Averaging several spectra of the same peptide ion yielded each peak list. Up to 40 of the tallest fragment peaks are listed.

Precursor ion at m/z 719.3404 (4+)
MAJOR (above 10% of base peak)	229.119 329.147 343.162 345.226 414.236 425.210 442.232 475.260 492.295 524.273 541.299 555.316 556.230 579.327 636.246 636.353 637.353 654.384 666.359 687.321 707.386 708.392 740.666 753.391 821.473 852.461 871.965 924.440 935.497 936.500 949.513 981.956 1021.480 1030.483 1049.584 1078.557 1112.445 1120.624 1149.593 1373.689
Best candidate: IDNVLVC[Carbamidomethyl]PN[Deamidated]SN[Deamidated]C[Carbamidomethyl]ISHAEPVSSSFAVR 0.98
Theoretical neutral mass: 2873.3324 Da | Matched intensity: 54% | Cleavages seen: 15 of 25 | Organism: Escherichia coli | Residues whose order the peaks leave open: I1-D2, C7-I13, S14-H15, A24-R26
Peak labels: 753.391 (y7+), 949.513 (y9+), 442.232 (b4+), 555.316 (b5+), 343.162 (b3+), 637.353 (b6-NH3+), 329.147 (internal DNV), 666.359 (y6+), 1078.557 (y10+), 579.327 (y5+), 1149.593 (y11+), 414.236 (a4+), 654.384 (b6+), 492.295 (y4+), 345.226 (y3+), 475.260 (y9++), 1373.689 (y13+), 229.119 (b2+), 852.461 (y8+)

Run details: The origin of the sample is Escherichia coli. The method of fragmentation was HCD.